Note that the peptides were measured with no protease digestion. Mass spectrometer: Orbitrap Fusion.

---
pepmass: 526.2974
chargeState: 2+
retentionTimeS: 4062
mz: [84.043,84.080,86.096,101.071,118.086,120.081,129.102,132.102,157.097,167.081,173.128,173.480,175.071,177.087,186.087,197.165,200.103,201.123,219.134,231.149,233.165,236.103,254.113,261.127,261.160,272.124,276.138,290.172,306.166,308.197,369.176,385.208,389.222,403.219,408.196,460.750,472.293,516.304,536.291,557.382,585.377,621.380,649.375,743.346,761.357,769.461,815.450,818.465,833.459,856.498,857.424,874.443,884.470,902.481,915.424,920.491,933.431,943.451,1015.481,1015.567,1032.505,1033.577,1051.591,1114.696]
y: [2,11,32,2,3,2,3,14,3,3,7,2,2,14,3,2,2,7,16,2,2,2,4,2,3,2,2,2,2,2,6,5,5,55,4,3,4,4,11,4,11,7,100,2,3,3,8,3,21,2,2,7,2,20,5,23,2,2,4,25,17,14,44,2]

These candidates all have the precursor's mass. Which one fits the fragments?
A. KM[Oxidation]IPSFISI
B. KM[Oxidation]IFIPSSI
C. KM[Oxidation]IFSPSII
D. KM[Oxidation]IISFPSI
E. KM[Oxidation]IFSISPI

Option B. Totals of matched b and y ions: 7 for A, 12 for B, 7 for C, 7 for D and 7 for E.

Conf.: 0.99
Peak assignments: 84.080 imm. K-NH3 | 86.096 imm. L/I | 120.081 imm. F | 132.102 y1 | 175.071 int(SS) | 201.123 y2-H2O | 219.134 y2 | 233.165 int(IF-CO) | 254.113 int(PSS-H2O) | 261.127 int(M[Oxidation]I) | 261.160 int(IF) | 272.124 int(PSS) | 276.138 b2 | 306.166 y3 | 385.208 y4-H2O | 389.222 b3 | 403.219 y4 | 408.196 int(M[Oxidation]IF) | 460.750 b8^2+ | 472.293 b4-CH4SO | 516.304 y5 | 536.291 b4 | 585.377 b5-CH4SO | 621.380 a5 | 649.375 b5 | 769.461 b7-CH4SO | 815.450 b7-H2O | 833.459 b7 | 856.498 b8-CH4SO | 902.481 b8-H2O | 920.491 b8 | 1051.591 parent